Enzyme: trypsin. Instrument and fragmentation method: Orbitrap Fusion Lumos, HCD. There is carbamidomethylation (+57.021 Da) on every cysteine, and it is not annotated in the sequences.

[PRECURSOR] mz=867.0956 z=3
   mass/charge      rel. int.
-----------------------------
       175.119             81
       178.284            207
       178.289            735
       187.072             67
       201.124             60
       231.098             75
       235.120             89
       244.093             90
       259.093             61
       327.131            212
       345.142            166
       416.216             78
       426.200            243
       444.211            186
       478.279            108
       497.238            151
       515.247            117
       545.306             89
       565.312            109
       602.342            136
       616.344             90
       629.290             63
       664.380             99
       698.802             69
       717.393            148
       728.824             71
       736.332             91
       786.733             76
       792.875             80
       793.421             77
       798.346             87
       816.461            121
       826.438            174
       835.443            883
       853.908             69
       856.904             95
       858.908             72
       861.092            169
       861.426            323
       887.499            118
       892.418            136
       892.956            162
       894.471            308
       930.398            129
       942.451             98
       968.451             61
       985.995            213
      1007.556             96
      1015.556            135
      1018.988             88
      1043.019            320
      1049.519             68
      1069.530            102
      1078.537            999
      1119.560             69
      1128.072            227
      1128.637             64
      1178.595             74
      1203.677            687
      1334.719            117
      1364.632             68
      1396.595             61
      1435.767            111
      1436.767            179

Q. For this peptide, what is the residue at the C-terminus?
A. R (arginine).

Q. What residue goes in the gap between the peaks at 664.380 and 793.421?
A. The observed gap, 129.041, agrees with the residue mass of glutamate (E), 129.043.

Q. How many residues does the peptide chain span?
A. Peptide length = 24 residues.

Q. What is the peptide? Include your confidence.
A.
1. GGETVANWDPHTMPVITEVSGFVR, probability 99%

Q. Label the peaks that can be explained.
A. 175.12 y1, 187.07 GE internal, 201.12 TV internal, 231.10 ET internal, 235.12 PH internal, 244.09 b3, 327.13 b4-H2O, 345.14 b4, 416.22 a5, 426.20 b5-H2O, 444.21 b5, 478.28 y4, 497.24 b6-H2O, 515.25 b6, 545.31 y10-NH3++, 565.31 y5, 602.34 y11++, 629.29 b7, 664.38 y6, 698.80 b13++, 793.42 y7, 798.35 b8-NH3, 826.44 y15-H2O++, 835.44 y15++, 861.09 precursor-H2O+++, 861.43 precursor-NH3+++, 892.96 y16++, 894.47 y8, 930.40 b9, 968.45 b18++, 986.00 y17++, 1007.56 y9, 1043.02 y18++, 1069.53 y19-H2O++, 1078.54 y19++, 1119.56 y20-NH3++, 1128.07 y20++, 1178.60 y21++, 1203.68 y11, 1334.72 y12, 1396.60 b13, 1435.77 y13, 1436.77 y13 iso1

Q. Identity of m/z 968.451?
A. Peak m/z 968.451 -> b18++: the first 18 residues (GGETVANWDPHTMPVITE), charge 2+.

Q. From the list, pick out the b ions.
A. b3, b4, b5, b6, b7, b9, b13 and b18.

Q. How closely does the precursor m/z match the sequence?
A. With a calculated m/z of 867.0918, the error comes to +4.3 ppm.